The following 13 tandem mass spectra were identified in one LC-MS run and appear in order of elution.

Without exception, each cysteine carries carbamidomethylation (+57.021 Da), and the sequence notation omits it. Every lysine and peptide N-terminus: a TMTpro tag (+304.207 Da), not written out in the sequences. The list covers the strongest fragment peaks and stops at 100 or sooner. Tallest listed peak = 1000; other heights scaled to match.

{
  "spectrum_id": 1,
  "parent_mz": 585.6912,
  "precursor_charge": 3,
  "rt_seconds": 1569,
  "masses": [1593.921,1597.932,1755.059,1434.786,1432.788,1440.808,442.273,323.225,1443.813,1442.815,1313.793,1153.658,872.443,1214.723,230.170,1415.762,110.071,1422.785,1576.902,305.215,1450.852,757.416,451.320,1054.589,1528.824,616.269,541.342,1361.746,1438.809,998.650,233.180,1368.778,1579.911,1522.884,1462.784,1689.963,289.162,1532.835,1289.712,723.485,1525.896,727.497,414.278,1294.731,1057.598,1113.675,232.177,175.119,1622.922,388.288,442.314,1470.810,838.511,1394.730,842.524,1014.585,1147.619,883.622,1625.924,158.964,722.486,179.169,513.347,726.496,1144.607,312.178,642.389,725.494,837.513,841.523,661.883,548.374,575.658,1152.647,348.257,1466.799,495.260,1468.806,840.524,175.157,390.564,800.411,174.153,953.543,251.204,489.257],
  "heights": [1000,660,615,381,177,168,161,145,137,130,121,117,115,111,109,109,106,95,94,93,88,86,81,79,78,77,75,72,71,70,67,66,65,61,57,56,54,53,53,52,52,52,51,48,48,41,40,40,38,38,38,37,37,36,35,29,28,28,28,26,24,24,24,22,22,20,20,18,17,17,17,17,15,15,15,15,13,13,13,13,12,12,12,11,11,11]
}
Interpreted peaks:
mz,ion
451.320,y1 +K
883.622,y2 +K
442.314,y2++
998.650,y3 +D
1113.675,y4 +D
1214.723,y5 +T
1313.793,y6 +V
442.273,b1 +H
541.342,b2 +V
642.389,b3 +T
757.416,b4 +D
872.443,b5 +D
414.278,a1
513.347,a2
1755.059,precursor
110.071,immonium H
305.215,tag ion
Candidate: HVTDDKK
Assignment confidence: 0.99
Formula: C59[13C]21H134N14[15N]6O22 | Monoisotopic mass: 1754.0508 Da

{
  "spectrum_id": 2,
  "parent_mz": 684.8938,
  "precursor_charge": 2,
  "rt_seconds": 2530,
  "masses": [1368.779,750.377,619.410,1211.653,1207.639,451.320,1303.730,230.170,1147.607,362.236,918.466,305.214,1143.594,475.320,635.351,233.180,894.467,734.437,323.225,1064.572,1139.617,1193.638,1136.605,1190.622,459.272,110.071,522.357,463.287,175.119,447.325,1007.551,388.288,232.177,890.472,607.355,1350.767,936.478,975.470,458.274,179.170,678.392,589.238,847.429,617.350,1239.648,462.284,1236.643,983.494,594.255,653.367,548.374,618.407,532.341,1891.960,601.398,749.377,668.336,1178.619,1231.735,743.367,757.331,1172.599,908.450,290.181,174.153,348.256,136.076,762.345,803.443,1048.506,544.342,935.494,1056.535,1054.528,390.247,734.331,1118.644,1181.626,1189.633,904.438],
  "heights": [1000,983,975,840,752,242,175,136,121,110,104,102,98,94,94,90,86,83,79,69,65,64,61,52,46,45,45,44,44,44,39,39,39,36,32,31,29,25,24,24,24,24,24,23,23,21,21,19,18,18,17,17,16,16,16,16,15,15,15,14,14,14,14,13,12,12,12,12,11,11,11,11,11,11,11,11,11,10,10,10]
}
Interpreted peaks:
mz,ion
451.320,y1 +K
522.357,y2 +A
619.410,y3 +P
734.437,y4 +D
894.467,y5 +C
1007.551,y6 +L
362.236,b1 +G
475.320,b2 +L
635.351,b3 +C
750.377,b4 +D
847.429,b5 +P
918.466,b6 +A
601.398,y3-H2O
447.325,a2
607.355,a3
890.472,a6
1368.779,precursor
305.214,tag ion
Candidate: GLCDPAK
Assignment confidence: 0.99
Formula: C47[13C]14H103N11[15N]4O17S | Monoisotopic mass: 1367.7728 Da

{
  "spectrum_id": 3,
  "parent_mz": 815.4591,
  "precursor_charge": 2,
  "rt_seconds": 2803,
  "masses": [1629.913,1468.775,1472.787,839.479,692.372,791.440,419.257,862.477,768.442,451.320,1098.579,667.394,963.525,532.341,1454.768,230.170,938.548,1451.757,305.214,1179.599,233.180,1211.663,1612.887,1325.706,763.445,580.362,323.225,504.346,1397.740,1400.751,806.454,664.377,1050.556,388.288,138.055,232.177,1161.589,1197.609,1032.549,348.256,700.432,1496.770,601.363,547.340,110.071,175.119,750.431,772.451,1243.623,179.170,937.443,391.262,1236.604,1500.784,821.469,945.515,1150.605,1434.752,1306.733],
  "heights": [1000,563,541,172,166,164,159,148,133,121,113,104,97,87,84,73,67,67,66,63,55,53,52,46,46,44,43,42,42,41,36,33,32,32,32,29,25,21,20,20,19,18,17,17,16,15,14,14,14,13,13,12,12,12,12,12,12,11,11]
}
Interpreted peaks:
mz,ion
451.320,y1 +K
580.362,y2 +E
667.394,y3 +S
768.442,y4 +T
839.479,y5 +A
938.548,y6 +V
1098.579,y7 +C
1211.663,y8 +I
419.257,b1 +N
532.341,b2 +I
692.372,b3 +C
791.440,b4 +V
862.477,b5 +A
963.525,b6 +T
1050.556,b7 +S
1179.599,b8 +E
750.431,y4-H2O
821.469,y5-H2O
945.515,b6-H2O
1032.549,b7-H2O
1161.589,b8-H2O
391.262,a1
504.346,a2
664.377,a3
763.445,a4
806.454,precursor-H2O++
1629.913,precursor
305.214,tag ion
Candidate: NICVATSEK
Assignment confidence: 0.99
Formula: C57[13C]14H122N14[15N]4O22S | Monoisotopic mass: 1628.9053 Da

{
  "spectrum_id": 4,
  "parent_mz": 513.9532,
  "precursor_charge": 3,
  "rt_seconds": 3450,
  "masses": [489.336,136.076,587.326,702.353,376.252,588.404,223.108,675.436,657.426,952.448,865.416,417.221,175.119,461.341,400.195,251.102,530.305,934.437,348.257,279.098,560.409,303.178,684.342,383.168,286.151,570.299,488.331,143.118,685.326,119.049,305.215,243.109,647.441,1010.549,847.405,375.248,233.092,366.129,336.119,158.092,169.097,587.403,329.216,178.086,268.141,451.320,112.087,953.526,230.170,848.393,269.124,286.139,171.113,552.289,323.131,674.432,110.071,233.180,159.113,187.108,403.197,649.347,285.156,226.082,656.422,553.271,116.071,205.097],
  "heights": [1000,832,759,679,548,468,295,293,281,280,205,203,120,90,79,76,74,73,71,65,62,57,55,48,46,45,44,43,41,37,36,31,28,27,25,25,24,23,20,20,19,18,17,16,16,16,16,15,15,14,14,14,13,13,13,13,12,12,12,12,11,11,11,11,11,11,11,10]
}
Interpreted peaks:
mz,ion
175.119,y1 +R
303.178,y2 +Q
417.221,y3 +N
530.305,y4 +L
587.326,y5 +G
702.353,y6 +D
865.416,y7 +Y
952.448,y8 +S
376.252,b1 +A
489.336,b2 +L
588.404,b3 +V
675.436,b4 +S
953.526,b6 +YD
1010.549,b7 +G
158.092,y1-NH3
286.151,y2-NH3
400.195,y3-NH3
570.299,y5-NH3
684.342,y6-H2O
685.326,y6-NH3
847.405,y7-H2O
848.393,y7-NH3
934.437,y8-H2O
657.426,b4-H2O
348.257,a1
461.341,a2
560.409,a3
647.441,a4
143.118,GL-CO internal
159.113,VS-CO internal
169.097,VS-H2O internal
171.113,GL internal
187.108,VS internal
223.108,SY-CO internal
233.092,SY-H2O internal
243.109,NQ internal
251.102,SY internal
279.098,YD internal
285.156,GLN internal
286.139,DGL internal
336.119,YDG internal
366.129,SYD internal
112.087,immonium R-NH3
136.076,immonium Y
305.215,tag ion
Candidate: ALVSYDGLNQR
Assignment confidence: 0.99
Formula: C61[13C]7H111N17[15N]2O21 | Monoisotopic mass: 1538.8377 Da

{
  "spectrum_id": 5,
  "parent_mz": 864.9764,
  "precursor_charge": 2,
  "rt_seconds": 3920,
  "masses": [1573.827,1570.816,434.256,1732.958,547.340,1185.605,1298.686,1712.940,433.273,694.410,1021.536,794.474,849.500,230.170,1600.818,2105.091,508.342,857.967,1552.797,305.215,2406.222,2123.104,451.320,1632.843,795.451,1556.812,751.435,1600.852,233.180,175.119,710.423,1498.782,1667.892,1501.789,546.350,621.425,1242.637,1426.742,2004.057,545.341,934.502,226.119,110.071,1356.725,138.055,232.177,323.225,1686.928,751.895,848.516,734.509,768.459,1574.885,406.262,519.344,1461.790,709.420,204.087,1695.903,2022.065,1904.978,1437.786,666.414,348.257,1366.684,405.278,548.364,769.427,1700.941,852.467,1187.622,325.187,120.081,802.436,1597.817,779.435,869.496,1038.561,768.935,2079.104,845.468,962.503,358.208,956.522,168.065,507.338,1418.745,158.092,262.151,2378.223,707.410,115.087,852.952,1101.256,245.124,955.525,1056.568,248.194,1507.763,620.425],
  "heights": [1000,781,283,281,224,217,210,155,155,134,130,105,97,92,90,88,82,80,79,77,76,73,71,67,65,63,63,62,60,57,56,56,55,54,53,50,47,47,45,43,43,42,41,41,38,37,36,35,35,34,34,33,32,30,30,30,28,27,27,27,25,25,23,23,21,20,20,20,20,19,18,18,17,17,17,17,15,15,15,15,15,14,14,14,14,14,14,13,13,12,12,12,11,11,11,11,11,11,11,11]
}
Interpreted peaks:
mz,ion
175.119,y1 +R
262.151,y2 +S
545.341,y5 +GLL
433.273,b1 +Q
709.420,b3 +LY
158.092,y1-NH3
245.124,y2-NH3
358.208,y3-NH3
405.278,a1
305.215,tag ion
Candidate: QLYSASTEGLLSR
Assignment confidence: 0.90
Formula: C69[13C]7H126N18[15N]2O25 | Monoisotopic mass: 1727.9379 Da

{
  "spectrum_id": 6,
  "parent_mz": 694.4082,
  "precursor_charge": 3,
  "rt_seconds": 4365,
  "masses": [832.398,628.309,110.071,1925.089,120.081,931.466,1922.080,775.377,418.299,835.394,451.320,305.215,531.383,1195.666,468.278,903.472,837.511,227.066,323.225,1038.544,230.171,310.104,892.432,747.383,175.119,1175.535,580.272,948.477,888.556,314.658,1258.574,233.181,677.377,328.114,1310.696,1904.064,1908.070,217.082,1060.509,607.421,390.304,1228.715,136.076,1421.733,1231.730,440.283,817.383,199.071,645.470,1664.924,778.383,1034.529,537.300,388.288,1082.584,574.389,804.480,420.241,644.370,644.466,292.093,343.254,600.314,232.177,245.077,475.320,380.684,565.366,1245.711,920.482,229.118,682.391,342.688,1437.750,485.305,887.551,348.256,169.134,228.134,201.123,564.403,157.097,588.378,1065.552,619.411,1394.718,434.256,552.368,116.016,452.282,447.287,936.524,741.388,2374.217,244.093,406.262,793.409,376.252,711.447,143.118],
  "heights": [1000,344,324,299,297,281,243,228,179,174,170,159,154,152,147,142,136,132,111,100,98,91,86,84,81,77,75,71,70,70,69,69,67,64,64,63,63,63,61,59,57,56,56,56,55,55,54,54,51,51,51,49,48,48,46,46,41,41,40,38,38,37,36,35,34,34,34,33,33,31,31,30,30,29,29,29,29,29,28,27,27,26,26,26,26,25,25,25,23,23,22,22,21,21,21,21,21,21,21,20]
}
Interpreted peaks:
mz,ion
175.119,y1 +R
607.421,y2 +K
837.511,y4 +TE
1437.750,y9
418.299,b1 +L
531.383,b2 +L
644.466,b3 +I
887.551,b5 +QD
390.304,a1
305.215,tag ion
Candidate: LLIQDLEDTEKR
Assignment confidence: 0.90
Formula: C79[13C]14H159N19[15N]4O29 | Monoisotopic mass: 2080.2025 Da

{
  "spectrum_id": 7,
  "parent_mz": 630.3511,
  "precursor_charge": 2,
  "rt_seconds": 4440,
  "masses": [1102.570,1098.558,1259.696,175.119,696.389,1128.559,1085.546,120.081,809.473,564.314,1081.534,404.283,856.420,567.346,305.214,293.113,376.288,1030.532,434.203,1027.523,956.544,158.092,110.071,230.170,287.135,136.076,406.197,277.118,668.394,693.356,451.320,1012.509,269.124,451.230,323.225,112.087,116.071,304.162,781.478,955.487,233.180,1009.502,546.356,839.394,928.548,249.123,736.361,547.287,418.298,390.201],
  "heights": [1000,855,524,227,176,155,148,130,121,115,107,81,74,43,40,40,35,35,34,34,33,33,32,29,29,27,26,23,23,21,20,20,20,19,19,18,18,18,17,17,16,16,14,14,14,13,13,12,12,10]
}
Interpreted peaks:
mz,ion
175.119,y1 +R
304.162,y2 +E
451.230,y3 +F
564.314,y4 +L
693.356,y5 +E
856.420,y6 +Y
404.283,b1 +V
567.346,b2 +Y
696.389,b3 +E
809.473,b4 +L
956.544,b5 +F
158.092,y1-NH3
287.135,y2-NH3
434.203,y3-NH3
547.287,y4-NH3
839.394,y6-NH3
376.288,a1
668.394,a3
781.478,a4
928.548,a5
1259.696,precursor
390.201,ELF internal
406.197,YEL internal
112.087,immonium R-NH3
120.081,immonium F
136.076,immonium Y
305.214,tag ion
Candidate: VYELFER
Assignment confidence: 0.99
Formula: C53[13C]7H91N11[15N]2O16 | Monoisotopic mass: 1258.6882 Da

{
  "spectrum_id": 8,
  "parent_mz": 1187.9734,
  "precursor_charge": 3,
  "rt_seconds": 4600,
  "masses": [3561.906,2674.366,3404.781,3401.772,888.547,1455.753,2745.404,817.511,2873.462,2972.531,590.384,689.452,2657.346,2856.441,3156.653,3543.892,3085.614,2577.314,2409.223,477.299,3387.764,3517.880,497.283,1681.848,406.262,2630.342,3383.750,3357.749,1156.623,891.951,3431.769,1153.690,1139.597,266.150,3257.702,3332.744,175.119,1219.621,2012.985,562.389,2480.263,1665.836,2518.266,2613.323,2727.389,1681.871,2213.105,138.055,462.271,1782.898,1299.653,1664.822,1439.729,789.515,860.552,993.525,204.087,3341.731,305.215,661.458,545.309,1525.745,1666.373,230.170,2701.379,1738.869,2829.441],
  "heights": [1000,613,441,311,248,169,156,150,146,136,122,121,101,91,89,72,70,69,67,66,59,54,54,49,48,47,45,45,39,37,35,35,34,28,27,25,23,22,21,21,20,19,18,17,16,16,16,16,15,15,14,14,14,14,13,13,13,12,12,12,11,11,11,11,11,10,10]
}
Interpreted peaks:
mz,ion
175.119,y1 +R
497.283,y5
1156.623,y11
1455.753,y14 +PAM
1681.848,y16 +PE
1782.898,y17 +T
891.951,y17++
2012.985,y19 +TE
2213.105,y21 +TV
2409.223,y23 +PV
2480.263,y24 +A
2577.314,y25 +P
2674.366,y26 +P
2745.404,y27 +A
2873.462,y28 +Q
2972.531,y29 +V
3085.614,y30 +L
3156.653,y31 +A
406.262,b1 +T
477.299,b2 +A
590.384,b3 +L
689.452,b4 +V
817.511,b5 +Q
888.547,b6 +A
1153.690,b9 +PPA
1139.597,y11-NH3
1664.822,y16-NH3
2657.346,y26-NH3
2727.389,y27-H2O
2856.441,y28-NH3
562.389,a3
661.458,a4
789.515,a5
860.552,a6
3561.906,precursor
266.150,APP internal
462.271,PPAPV internal
305.215,tag ion
1665.836,y16-NH3 isotope
Candidate: TALVQAPPAPVTVTETPEPAMPSGVYRPPGAR
Assignment confidence: 0.99
Formula: C153[13C]7H258N40[15N]2O47S | Monoisotopic mass: 3560.8986 Da

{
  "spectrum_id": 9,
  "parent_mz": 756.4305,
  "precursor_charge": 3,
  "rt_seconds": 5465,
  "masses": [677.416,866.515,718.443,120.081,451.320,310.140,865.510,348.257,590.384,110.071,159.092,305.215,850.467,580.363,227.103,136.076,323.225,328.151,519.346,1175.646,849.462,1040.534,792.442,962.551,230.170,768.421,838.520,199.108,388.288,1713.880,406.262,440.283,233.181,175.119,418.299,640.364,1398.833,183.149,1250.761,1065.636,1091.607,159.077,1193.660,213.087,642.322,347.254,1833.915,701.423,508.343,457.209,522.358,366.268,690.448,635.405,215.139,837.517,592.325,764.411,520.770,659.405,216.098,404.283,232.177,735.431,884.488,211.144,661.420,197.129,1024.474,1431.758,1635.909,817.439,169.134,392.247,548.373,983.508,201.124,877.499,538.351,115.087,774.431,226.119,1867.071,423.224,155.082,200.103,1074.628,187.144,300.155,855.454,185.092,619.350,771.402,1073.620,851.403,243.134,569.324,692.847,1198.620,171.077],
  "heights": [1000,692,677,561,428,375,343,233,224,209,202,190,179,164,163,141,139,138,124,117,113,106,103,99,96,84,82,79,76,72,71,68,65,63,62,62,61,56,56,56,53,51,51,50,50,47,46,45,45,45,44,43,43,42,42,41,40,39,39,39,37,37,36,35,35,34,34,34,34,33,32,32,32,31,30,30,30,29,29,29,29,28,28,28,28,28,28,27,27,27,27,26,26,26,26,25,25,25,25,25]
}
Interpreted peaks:
mz,ion
451.320,y1 +K
580.363,y2 +E
677.416,y3 +P
792.442,y4 +D
849.462,y5 +G
406.262,b1 +T
519.346,b2 +L
590.384,b3 +A
718.443,b4 +Q
865.510,b5 +F
1091.607,b7 +PE
659.405,y3-H2O
774.431,y4-H2O
690.448,a4
837.517,a5
185.092,DP-CO internal
187.144,TL-CO internal
197.129,TL-H2O internal
199.108,PE-CO internal
200.103,AQ internal
213.087,DP internal
215.139,TL internal
227.103,PE internal
310.140,PET-H2O internal
328.151,PET internal
120.081,immonium F
305.215,tag ion
Candidate: TLAQFPETLLGDPEK
Assignment confidence: 0.99
Formula: C91[13C]14H169N19[15N]4O31 | Monoisotopic mass: 2266.2706 Da

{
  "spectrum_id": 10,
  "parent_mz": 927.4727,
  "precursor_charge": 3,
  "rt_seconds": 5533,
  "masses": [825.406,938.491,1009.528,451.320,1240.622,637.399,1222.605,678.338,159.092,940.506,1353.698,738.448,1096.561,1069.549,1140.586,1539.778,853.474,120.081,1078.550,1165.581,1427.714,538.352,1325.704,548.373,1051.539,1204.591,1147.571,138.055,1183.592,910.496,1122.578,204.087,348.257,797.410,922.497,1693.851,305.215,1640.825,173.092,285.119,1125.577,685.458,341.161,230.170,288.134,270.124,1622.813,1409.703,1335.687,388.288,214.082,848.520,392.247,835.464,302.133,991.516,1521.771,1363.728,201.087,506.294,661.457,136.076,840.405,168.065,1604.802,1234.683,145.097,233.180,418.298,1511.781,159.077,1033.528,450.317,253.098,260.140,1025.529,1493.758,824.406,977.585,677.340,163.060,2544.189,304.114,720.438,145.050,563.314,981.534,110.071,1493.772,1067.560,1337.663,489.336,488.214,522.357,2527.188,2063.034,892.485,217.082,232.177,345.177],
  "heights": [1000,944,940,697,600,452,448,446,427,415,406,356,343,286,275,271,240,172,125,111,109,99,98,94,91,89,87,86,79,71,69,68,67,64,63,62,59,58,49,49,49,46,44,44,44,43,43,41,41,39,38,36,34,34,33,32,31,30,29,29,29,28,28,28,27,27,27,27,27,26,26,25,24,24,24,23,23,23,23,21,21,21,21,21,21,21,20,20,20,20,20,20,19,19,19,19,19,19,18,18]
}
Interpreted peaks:
mz,ion
451.320,y1 +K
637.399,y2 +W
738.448,y3 +T
853.474,y4 +D
940.506,y5 +S
1069.549,y6 +E
1140.586,y7 +A
1427.714,y9 +WT
392.247,b1 +S
506.294,b2 +N
563.314,b3 +G
678.338,b4 +D
825.406,b5 +F
938.491,b6 +L
1009.528,b7 +A
1096.561,b8 +S
1183.592,b9 +S
1240.622,b10 +G
1353.698,b11 +L
1539.778,b12 +W
1640.825,b13 +T
720.438,y3-H2O
835.464,y4-H2O
922.497,y5-H2O
1051.539,y6-H2O
1122.578,y7-H2O
1409.703,y9-H2O
991.516,b7-H2O
1078.550,b8-H2O
1165.581,b9-H2O
1222.605,b10-H2O
1335.687,b11-H2O
1521.771,b12-H2O
1622.813,b13-H2O
1693.851,b14-H2O
797.410,a5
910.496,a6
981.534,a7
1325.704,a11
1511.781,a12
145.097,TA-CO internal
159.077,AS internal
173.092,TA internal
201.087,AE internal
217.082,ES internal
260.140,WT-CO internal
270.124,WT-H2O internal
288.134,WT internal
302.133,TAE internal
304.114,SDT internal
345.177,SSGL internal
488.214,WTAE internal
120.081,immonium F
159.092,immonium W
305.215,tag ion
Candidate: SNGDFLASSGLWTAESDTWK
Assignment confidence: 0.99
Formula: C112[13C]14H188N26[15N]4O40 | Monoisotopic mass: 2779.3950 Da

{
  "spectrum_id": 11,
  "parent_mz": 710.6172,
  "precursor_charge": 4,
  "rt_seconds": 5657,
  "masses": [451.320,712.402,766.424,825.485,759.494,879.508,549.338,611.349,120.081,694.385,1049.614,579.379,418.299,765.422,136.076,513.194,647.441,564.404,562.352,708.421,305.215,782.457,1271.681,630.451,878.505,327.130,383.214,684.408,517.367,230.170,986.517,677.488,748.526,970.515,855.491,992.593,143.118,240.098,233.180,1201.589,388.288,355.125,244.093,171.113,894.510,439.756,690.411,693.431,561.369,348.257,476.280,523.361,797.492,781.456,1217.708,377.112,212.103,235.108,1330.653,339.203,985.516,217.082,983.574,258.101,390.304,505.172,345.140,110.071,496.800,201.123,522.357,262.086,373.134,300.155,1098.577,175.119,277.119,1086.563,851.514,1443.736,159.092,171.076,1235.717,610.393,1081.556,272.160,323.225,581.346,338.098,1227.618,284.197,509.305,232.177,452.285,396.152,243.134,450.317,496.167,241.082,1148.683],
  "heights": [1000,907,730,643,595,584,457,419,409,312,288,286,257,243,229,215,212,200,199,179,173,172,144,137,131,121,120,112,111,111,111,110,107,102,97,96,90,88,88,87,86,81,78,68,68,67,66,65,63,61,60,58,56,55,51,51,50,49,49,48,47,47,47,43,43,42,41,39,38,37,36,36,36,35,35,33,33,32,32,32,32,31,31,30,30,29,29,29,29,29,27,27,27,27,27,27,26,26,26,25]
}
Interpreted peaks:
mz,ion
451.320,y1 +K
579.379,y2 +Q
708.421,y3 +E
855.491,y4 +F
970.515,y5 +D
1098.577,y6 +Q
1227.618,y7 +E
418.299,b1 +L
549.338,b2 +M
712.402,b3 +Y
825.485,b4 +I
985.516,b5 +C
1086.563,b6 +T
1201.589,b7 +D
561.369,y2-H2O
562.352,y2-NH3
690.411,y3-H2O
1081.556,y6-NH3
694.385,b3-H2O
390.304,a1
684.408,a3
797.492,a4
143.118,LG-CO internal
171.113,LG internal
217.082,TD internal
243.134,LE internal
244.093,DQ internal
262.086,CT internal
277.119,FE internal
284.197,LGL internal
300.155,GLE internal
327.130,TDQ-H2O internal
345.140,TDQ internal
355.125,EQD-H2O internal
373.134,EQD internal
377.112,CTD internal
505.172,CTDQ internal
120.081,immonium F
136.076,immonium Y
305.215,tag ion
Candidate: LMYICTDQLGLEQDFEQK
Assignment confidence: 0.99
Formula: C113[13C]14H201N25[15N]4O39S2 | Monoisotopic mass: 2838.4429 Da
Likely also present: LVLEPNDADIALLK (3+, m/z 711.43): b2 517.367, y2 564.404, b3 630.451, y3 677.488, y4 748.526, b4 759.494, b9 1271.681

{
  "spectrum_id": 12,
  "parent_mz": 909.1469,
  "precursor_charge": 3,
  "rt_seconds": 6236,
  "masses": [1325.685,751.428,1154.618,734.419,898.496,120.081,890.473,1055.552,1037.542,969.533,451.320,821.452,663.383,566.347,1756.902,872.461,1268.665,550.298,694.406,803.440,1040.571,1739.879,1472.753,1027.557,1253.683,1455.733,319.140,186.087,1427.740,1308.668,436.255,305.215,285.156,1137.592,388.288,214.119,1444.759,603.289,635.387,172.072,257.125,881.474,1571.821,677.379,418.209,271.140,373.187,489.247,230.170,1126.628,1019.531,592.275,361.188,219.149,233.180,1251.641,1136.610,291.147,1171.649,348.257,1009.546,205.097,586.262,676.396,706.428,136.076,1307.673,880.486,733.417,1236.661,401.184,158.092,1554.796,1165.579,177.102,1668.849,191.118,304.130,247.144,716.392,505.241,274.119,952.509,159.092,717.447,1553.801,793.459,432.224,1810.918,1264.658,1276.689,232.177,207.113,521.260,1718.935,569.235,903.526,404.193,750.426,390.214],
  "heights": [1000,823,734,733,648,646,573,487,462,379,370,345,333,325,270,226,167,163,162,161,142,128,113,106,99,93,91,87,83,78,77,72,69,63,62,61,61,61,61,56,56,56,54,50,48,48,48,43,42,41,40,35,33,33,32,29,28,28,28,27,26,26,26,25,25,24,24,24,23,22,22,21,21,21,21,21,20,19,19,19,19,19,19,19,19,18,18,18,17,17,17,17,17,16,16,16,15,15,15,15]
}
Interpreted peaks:
mz,ion
451.320,y1 +K
566.347,y2 +D
694.406,y3 +Q
751.428,y4 +G
898.496,y5 +F
969.533,y6 +A
1040.571,y7 +A
1253.683,y9 +VN
436.255,b1 +M
550.298,b2 +N
663.383,b3 +L
734.419,b4 +A
821.452,b5 +S
1055.552,b7 +SF
1154.618,b8 +V
1268.665,b9 +N
1325.685,b10 +G
1472.753,b11 +F
1571.821,b12 +V
1756.902,b14 +NA
676.396,y3-H2O
677.379,y3-NH3
733.417,y4-H2O
880.486,y5-H2O
881.474,y5-NH3
952.509,y6-NH3
1236.661,y9-NH3
803.440,b5-H2O
890.473,b6-H2O
1037.542,b7-H2O
1136.610,b8-H2O
1137.592,b8-NH3
1251.641,b9-NH3
1307.673,b10-H2O
1308.668,b10-NH3
1455.733,b11-NH3
1553.801,b12-H2O
1554.796,b12-NH3
1668.849,b13-NH3
1739.879,b14-NH3
1810.918,b15-NH3
635.387,a3
706.428,a4
793.459,a5
1027.557,a7
1126.628,a8
1444.759,a11
158.092,NA-CO internal
172.072,NG internal
177.102,GF-CO internal
186.087,NA internal
205.097,GF internal
214.119,VN internal
219.149,FV-CO internal
247.144,FV internal
257.125,NAA internal
271.140,VNG internal
285.156,VNA internal
319.140,NGF internal
361.188,FVN internal
404.193,NAAF internal
418.209,FVNG internal
432.224,FVNA internal
120.081,immonium F
305.215,tag ion
Candidate: MNLASSFVNGFVNAAFGQDK
Assignment confidence: 0.99
Formula: C110[13C]14H191N27[15N]4O35S | Monoisotopic mass: 2724.4191 Da

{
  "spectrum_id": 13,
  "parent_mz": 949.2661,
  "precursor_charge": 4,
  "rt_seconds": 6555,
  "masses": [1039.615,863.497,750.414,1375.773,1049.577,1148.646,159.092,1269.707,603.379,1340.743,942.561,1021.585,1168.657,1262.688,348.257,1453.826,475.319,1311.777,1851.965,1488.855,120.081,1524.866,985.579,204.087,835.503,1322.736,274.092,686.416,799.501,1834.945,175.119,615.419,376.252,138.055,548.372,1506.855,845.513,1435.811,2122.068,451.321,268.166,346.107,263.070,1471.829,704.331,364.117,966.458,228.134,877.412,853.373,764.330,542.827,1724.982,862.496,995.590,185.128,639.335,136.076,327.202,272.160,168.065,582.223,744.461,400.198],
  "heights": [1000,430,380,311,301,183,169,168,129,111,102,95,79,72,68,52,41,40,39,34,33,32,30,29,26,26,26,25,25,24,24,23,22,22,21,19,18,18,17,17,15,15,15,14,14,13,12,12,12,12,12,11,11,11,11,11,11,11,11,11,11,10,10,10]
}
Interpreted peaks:
mz,ion
175.119,y1 +R
615.419,y5
744.461,y6 +E
845.513,y7 +T
942.561,y8 +P
1039.615,y9 +P
1168.657,y10 +E
1269.707,y11 +T
1340.743,y12 +A
1453.826,y13 +L
1524.866,y14 +A
1724.982,y16 +SL
376.252,b1 +A
475.319,b2 +V
603.379,b3 +Q
750.414,b4 +M[Oxidation]
863.497,b5 +L
1049.577,b6 +W
1148.646,b7 +V
1262.688,b8 +N
1375.773,b9 +L
1488.855,b10 +I
1851.965,b13 +M[Oxidation]DT
1322.736,y12-H2O
1435.811,y13-H2O
1506.855,y14-H2O
686.416,b4-CH4SO
799.501,b5-CH4SO
985.579,b6-CH4SO
1311.777,b9-CH4SO
1471.829,b10-NH3
1834.945,b13-NH3
348.257,a1
835.503,a5
1021.585,a6
185.128,LA internal
228.134,VQ internal
263.070,M[Oxidation]D internal
272.160,ASL internal
327.202,VNL internal
346.107,M[Oxidation]DT-H2O internal
364.117,M[Oxidation]DT internal
400.198,WVN internal
639.335,PPTETL internal
120.081,immonium F
159.092,immonium W
Candidate: AVQM[Oxidation]LWVNLIM[Oxidation]DTFASLALATEPPTETLLLR
Assignment confidence: 0.99
Formula: C166[13C]7H282N38[15N]2O50S2 | Monoisotopic mass: 3793.0370 Da

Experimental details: The origin of the sample is Rattus norvegicus. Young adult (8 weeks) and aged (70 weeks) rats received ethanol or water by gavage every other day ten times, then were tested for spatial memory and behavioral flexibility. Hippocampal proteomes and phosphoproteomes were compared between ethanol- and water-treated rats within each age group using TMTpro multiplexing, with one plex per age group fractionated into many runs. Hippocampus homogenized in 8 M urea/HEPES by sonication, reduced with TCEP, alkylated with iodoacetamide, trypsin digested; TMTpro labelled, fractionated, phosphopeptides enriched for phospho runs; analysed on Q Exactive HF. Sample details: material: hippocampus; time: aged (70 weeks old at start); tmt mix: ethanol gavage and water gavage rats; fraction: 4. The protease here was trypsin. Instrument: Q Exactive HF.